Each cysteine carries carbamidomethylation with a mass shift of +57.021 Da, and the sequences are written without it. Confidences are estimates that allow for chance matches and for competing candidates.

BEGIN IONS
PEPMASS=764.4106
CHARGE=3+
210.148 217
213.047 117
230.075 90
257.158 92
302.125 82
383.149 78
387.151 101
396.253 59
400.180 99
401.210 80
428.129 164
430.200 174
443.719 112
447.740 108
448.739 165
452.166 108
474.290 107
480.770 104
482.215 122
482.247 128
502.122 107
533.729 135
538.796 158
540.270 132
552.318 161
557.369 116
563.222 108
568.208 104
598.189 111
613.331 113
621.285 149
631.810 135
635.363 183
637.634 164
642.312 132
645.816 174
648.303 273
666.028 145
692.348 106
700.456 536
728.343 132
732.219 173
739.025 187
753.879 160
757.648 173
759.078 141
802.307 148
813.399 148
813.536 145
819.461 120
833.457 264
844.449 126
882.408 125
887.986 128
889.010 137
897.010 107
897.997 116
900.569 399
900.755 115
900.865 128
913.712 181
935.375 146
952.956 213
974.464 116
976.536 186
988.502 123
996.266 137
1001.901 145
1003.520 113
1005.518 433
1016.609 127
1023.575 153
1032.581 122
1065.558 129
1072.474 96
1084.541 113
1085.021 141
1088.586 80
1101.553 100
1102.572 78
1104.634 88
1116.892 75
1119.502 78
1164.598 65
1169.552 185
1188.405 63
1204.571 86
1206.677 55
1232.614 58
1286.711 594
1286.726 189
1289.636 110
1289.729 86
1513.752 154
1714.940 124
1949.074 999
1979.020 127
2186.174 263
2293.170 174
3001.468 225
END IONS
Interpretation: DNLGVQHLQPSSDSLLLEVVK (very high, 99%)
Theoretical neutral mass: 2290.2169 Da | Mass error: -3.0 ppm | Matched intensity: 27% | Backbone bonds with an ion: 11 of 20 | Source protein: Neurobeachin like 1 (Nbeal1, E9PYP2) | Taxon: Mus musculus | Measured neutral mass: 2290.210 Da | Order taken from the database: Q6-Q9, S11-D13, E18-K21
Peak annotations:
| m/z | ion |
|---|---|
| 213.05 | b2-17 |
| 230.08 | b2 |
| 383.15 | b4-17 |
| 387.15 | internal-PSSD |
| 400.18 | b4 |
| 474.29 | y4 |
| 482.22 | b5-17 |
| 635.36 | y12-17^2 |
| 700.46 | y6 |
| 813.54 | y7 |
| 887.99 | y16-18^2 |
| 897.01 | y16^2 |
| 900.57 | y8 |
| 988.50 | b9-17 |
| 1005.52 | b9 |
| 1084.54 | b10-18 |
| 1088.59 | y20^2 |
| 1102.57 | b10 |
| 1286.73 | y12 |
| 1949.07 | y18 |

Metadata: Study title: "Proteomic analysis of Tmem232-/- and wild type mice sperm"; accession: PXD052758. In terms of species, the sample is from Mus musculus. The sample: material: sperm from caudal epididymis; time: 8 weeks old; multiplexed genotypes: Tmem232 knockout and wild type. Enzymatic digestion was performed using trypsin. The instrument in this experiment was timsTOF Pro. The software merged each recognised isotope cluster into one peak at charge 1.